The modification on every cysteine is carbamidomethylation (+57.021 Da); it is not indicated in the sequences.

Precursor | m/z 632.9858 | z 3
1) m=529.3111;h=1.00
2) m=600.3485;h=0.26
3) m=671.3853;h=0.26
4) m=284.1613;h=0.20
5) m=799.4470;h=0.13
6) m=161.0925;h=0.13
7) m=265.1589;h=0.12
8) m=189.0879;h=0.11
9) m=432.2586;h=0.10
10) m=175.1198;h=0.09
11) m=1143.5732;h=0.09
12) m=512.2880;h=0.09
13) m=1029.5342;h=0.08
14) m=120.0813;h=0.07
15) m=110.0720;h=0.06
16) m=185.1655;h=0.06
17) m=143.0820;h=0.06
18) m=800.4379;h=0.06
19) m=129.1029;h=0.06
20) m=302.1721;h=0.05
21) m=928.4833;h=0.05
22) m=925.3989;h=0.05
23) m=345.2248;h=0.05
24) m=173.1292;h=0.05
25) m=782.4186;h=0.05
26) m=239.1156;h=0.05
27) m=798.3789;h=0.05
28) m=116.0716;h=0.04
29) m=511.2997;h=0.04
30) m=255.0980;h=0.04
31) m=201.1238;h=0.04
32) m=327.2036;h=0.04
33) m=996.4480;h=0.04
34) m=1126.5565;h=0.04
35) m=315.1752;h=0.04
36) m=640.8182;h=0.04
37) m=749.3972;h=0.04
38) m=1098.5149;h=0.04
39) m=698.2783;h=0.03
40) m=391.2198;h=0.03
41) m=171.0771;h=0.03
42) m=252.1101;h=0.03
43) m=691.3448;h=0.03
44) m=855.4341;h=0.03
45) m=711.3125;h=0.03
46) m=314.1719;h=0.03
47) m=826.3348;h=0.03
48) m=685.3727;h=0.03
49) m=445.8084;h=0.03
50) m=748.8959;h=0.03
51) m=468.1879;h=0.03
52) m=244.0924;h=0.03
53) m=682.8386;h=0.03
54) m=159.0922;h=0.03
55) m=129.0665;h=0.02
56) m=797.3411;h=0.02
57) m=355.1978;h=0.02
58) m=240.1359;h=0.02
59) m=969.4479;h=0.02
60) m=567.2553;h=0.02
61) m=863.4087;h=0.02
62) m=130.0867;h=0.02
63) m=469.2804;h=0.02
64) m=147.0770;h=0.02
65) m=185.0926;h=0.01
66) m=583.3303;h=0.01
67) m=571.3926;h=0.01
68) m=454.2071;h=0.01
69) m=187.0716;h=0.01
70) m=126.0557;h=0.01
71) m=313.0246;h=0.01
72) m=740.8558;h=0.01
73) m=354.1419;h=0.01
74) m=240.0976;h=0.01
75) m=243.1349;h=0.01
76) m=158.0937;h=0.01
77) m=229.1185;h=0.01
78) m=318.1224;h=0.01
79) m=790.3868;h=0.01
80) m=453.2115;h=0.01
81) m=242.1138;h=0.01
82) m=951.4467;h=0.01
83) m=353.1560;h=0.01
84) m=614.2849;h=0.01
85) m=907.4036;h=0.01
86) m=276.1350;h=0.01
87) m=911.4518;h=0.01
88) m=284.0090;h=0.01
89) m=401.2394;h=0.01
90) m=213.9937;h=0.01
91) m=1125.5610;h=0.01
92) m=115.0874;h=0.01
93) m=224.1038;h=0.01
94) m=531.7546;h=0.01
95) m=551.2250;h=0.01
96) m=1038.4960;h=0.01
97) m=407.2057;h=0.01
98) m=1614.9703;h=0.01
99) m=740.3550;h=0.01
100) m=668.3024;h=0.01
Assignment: TSIVDTHNTEQAAPSGLR
Confidence: 99%
Runners-up: -
Modified residues: none; Chemical formula: C78H129N25O30; Theoretical neutral mass: 1895.9337 Da; Precursor mass error: +1.0 ppm; Explained intensity: 75%; Cleavages seen: 15 of 17; Protein match: GRAM domain-containing protein 2B (GRAMD2B, Q96HH9); Taxon: Homo sapiens; Observed mass: 1895.936 Da
Explained peaks: 175.1198 -> y1 | 345.2248 -> y3 | 432.2586 -> y4 | 529.3111 -> y5 | 265.1589 -> y5++ | 600.3485 -> y6 | 671.3853 -> y7 | 799.4470 -> y8 | 928.4833 -> y9 | 1029.5342 -> y10 | 1143.5732 -> y11 | 640.8182 -> y12++ | 691.3448 -> y13++ | 189.0879 -> b2 | 302.1721 -> b3 | 401.2394 -> b4 | 1098.5149 -> b10 | 158.0937 -> y1-NH3 | 511.2997 -> y5-H2O | 512.2880 -> y5-NH3 | 583.3303 -> y6-NH3 | 782.4186 -> y8-NH3 | 391.2198 -> y8-H2O++ | 911.4518 -> y9-NH3 | 1125.5610 -> y11-H2O | 1126.5565 -> y11-NH3 | 682.8386 -> y13-NH3++ | 740.3550 -> y14-NH3++ | 171.0771 -> b2-H2O | 284.1613 -> b3-H2O | 951.4467 -> b9-H2O | 161.0925 -> a2 | 115.0874 -> internal AA-CO | 143.0820 -> internal AA | 173.1292 -> internal SI-CO | 185.0926 -> internal PS | 201.1238 -> internal SI | 224.1038 -> internal PSG-H2O | 239.1156 -> internal TH | 240.1359 -> internal AAP | 242.1138 -> internal PSG | 252.1101 -> internal HN | 353.1560 -> internal THN | 354.1419 -> internal DTH | 355.1978 -> internal PSGL | 453.2115 -> internal VDTH | 454.2071 -> internal THNT | 468.1879 -> internal DTHN | 110.0720 -> immonium H | 740.8558 -> y14-NH3++ isotope

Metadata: Sampled organism(s): Homo sapiens. The fragments were produced by HCD.